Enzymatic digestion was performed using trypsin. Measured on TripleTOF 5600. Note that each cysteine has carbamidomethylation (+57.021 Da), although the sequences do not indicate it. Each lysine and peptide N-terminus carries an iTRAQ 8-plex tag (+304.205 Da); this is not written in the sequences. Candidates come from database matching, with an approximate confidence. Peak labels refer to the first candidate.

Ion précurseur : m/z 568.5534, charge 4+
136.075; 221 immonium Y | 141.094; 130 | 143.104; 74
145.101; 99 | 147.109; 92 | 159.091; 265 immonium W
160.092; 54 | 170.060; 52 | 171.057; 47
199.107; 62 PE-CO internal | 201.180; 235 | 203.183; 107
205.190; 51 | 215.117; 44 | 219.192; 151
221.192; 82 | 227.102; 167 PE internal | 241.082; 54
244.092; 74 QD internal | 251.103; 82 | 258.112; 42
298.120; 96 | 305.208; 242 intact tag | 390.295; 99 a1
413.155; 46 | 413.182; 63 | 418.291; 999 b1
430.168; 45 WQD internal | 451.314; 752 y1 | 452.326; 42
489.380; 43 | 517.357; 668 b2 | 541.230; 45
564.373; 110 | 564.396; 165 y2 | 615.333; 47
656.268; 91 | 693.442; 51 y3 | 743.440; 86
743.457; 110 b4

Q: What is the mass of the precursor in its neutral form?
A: The calculation (m/z − 1.00728) × 4 returns 2270.184 Da.

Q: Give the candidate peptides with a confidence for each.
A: IVPEWQDYDQEIK
Confidence: 99%